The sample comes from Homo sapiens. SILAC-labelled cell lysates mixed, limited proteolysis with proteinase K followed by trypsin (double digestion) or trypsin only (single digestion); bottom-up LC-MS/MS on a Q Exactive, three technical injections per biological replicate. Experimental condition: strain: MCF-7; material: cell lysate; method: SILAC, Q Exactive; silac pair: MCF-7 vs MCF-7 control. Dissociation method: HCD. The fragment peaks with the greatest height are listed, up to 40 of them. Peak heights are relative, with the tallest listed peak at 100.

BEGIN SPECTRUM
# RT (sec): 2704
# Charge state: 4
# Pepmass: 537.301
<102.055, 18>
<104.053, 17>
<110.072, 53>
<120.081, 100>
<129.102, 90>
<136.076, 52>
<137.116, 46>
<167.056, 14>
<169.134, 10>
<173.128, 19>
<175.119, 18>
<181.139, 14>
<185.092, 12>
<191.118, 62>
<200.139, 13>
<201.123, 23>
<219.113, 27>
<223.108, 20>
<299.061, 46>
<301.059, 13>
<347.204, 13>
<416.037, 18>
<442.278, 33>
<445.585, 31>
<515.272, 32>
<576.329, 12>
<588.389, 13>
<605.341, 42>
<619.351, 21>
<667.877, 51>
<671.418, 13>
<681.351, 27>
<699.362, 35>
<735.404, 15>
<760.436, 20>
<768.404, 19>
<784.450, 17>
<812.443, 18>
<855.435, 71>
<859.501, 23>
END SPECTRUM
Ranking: {"NIRMPSLPSYKVGDKIATR": "99%"}
Mods: none | Formula: C94H160N28O27S | Calculated mass: 2145.1728 Da | Share of listed intensity explained: 36% | Species: Homo sapiens | Measured neutral mass: 2145.175 Da
Fragment ions: 104.053 [imm(M)], 136.076 [imm(Y)], 175.119 [y1], 200.139 [a2], 347.204 [y3], 442.278 [y4-H2O], 445.585 [y12^3], 515.272 [b4], 588.389 [y5], 619.351 [y11^2], 667.877 [y12^2], 681.351 [b6-H2O], 699.362 [b6], 760.436 [y7], 784.450 [a7], 812.443 [b7], 859.501 [y8]